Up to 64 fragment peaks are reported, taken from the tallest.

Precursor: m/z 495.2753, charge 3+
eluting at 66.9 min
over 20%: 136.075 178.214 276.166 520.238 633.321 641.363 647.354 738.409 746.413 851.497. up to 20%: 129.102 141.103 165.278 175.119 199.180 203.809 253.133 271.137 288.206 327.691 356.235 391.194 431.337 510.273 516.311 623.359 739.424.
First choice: IK(gg)IGDPLLEDTR - very strong, 99%
Calculated monoisotopic mass: 1482.8042 Da
Intensity explained: 66%
Bonds covered: 8 of 11
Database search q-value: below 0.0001
Observed mass: 1482.804 Da
Assigned peaks:
mz,ion
633.321,y5
276.166,y2
520.238,y4
641.363,b5
851.497,b7
738.409,b6
746.413,y6
623.359,b5-H2O
391.194,y3
175.119,y1
356.235,b2

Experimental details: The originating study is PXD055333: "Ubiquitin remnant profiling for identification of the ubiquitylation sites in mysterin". Sample: Homo sapiens. Experimental condition: strain: HEK293T; material: cells; genotype: mysterin RING finger mutant (H4014N) overexpression; extract: K-ε-GG ubiquitin remnant peptide enrichment. Protein cleavage by trypsin. Fragmentation by HCD; spectra measured on Orbitrap Fusion Lumos.